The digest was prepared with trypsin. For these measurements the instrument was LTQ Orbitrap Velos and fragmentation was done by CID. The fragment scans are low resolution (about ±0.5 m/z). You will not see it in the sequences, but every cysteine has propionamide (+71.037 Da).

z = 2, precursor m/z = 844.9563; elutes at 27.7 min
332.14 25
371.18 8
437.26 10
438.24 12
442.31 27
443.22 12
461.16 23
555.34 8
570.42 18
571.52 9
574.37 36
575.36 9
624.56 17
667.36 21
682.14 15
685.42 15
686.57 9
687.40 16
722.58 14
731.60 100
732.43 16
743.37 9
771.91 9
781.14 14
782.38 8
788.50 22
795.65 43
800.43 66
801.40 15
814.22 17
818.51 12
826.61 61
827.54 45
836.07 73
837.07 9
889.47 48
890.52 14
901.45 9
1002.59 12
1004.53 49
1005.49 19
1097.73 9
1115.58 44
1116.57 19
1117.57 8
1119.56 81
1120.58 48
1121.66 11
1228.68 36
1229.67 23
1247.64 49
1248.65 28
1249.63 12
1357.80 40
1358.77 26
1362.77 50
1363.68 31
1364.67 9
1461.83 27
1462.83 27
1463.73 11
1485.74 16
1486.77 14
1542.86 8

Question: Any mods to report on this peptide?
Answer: Negative.

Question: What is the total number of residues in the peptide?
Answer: 16 residues long.

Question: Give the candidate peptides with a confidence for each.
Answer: VKVDKDDTTIIEGAGK, 99%

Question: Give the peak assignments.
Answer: {"y14(2+)": 731.60, "y11": 1119.56, "prec-H2O(2+)": 836.07, "b7": 800.43, "y13": 1362.77, "y12": 1247.64, "y10": 1004.53, "y11 M+1": 1120.58, "y9": 889.47, "b10": 1115.58, "y15(2+)": 795.65, "b12": 1357.80, "b11": 1228.68, "y6": 574.37, "y13 M+1": 1363.68, "y12 M+1": 1248.65, "y14": 1461.83, "b4": 442.31, "y14 M+1": 1462.83, "b12 M+1": 1358.77, "y4": 332.14, "y5": 461.16, "y8": 788.50, "b6-H2O": 667.36, "b10 M+1": 1116.57, "y10 M+1": 1005.49, "b5": 570.42, "y12(2+)": 624.56, "b14": 1485.74, "y7": 687.40, "b6": 685.42, "y13(2+)": 682.14, "b7 M+1": 801.40, "b14 M+1": 1486.77, "y9 M+1": 890.52, "b9": 1002.59, "b8": 901.45, "b15(2+)": 771.91, "b5 M+1": 571.52, "b14(2+)": 743.37, "y6 M+1": 575.36, "b15": 1542.86}